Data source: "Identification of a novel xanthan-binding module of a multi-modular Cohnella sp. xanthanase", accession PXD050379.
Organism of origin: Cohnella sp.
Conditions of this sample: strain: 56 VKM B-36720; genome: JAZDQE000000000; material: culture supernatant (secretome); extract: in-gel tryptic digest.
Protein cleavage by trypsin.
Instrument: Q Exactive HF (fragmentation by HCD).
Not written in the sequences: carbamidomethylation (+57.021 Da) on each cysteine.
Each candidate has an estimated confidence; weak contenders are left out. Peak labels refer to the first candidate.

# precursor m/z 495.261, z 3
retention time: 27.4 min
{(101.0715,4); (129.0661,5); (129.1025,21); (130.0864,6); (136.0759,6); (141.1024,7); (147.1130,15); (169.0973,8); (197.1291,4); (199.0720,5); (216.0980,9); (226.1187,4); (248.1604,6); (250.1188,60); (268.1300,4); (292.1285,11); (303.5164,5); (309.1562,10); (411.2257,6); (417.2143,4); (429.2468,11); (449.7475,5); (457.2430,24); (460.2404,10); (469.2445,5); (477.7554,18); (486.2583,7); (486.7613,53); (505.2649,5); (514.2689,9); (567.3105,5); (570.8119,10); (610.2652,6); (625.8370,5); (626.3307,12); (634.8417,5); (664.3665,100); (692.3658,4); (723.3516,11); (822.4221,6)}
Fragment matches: 101.0715 -> imm. Q | 129.1025 -> y1-H2O | 130.0864 -> y1-NH3 | 147.1130 -> y1 | 199.0720 -> b2-NH3 | 216.0980 -> b2 | 429.2468 -> y4 | 449.7475 -> y8²⁺ | 457.2430 -> b4 | 505.2649 -> y9-H2O²⁺ | 514.2689 -> y9²⁺ | 570.8119 -> y10²⁺ | 625.8370 -> y11-H2O²⁺ | 626.3307 -> y11-NH3²⁺ | 634.8417 -> y11²⁺
Proposed peptides:
1) TNQIEGHFKPGQK (almost certain, 99%)
Mods: none
Formula: C65H102N20O20
Theoretical neutral mass: 1482.7579 Da
Matched intensity: 29%
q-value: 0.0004